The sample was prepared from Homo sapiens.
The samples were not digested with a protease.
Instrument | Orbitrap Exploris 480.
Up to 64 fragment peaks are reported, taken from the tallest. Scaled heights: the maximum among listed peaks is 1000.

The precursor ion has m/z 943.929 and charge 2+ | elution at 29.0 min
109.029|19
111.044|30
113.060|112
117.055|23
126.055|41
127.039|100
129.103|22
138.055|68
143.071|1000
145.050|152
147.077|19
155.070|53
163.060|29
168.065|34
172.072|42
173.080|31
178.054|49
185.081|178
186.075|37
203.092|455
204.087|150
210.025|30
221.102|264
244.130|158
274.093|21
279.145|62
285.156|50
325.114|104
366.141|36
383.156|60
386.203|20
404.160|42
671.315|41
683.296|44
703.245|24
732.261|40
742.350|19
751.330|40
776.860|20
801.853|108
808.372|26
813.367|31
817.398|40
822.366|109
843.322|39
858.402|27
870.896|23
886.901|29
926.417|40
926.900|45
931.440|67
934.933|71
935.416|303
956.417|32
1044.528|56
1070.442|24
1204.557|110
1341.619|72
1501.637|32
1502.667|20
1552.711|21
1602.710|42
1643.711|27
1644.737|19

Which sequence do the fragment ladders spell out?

With m/z 943.929 and charge 2+, the precursor has a neutral mass of 1885.843 Da.

y series from the C-terminal end, starting value H2O + H+ (19.018):
y1 147.077: +128.059 = Q
y2 244.130: +97.053 = P
y3 404.160: +160.030 = C(+57.02)
y ion 817.398: +413.238 = a stretch that the mass alone does not identify
y ion 931.440: +114.042 = N
y ion 1044.528: +113.088 = L/I
y ion 1204.557: +160.029 = C(+57.02)
y ion 1341.619: +137.062 = H
y ion 1501.637: +160.018 = C(+57.02)
Gap between the last y ion and the whole peptide (MH+): 385.21 = a stretch that the mass alone does not identify

b series from the N-terminal end, starting value H+ (1.007):
b2 172.072: +171.065 = possibly G + N
b3 285.156: +113.084 = L/I
b4 386.203: +101.047 = T
b6 683.296: +297.093 = possibly C(+57.02) + H
b7 843.322: +160.026 = C(+57.02)
b8 956.417: +113.095 = L/I
b9 1070.442: +114.025 = N
b ion 1643.711: +573.269 = a stretch that the mass alone does not identify
(MH+ - H2O) less the final b ion: 225.13 = possibly K + P, or P + Q

These singly charged ions give only part of the sequence: <171.065>LTC[Carbamidomethyl]HC[Carbamidomethyl]LN<413.238>C[Carbamidomethyl]PQ. Any L could be I.

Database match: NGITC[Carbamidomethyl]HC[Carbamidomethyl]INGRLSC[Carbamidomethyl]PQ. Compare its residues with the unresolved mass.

171.065 Da is NG, whose residues add up to 171.064.
413.238 Da is GRLS, whose residues add up to 413.239.
Whole peptide: calculated 1885.835 Da, measured 1885.843.

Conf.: 0.99
What each peak is: 147.08: y1, 172.07: b2, 244.13: y2, 285.16: b3, 386.20: b4, 404.16: y3, 671.32: y11++, 683.30: b6, 742.35: b13++, 751.33: y12++, 801.85: y13++, 813.37: b14-H2O++, 817.40: y7, 822.37: b14++, 843.32: b7, 858.40: y14++, 870.90: b15++, 886.90: y15++, 931.44: y8, 934.93: prec-H2O++, 935.42: prec-NH3++, 956.42: b8, 1044.53: y9, 1070.44: b9, 1204.56: y10, 1341.62: y11, 1501.64: y12, 1602.71: y13, 1643.71: b14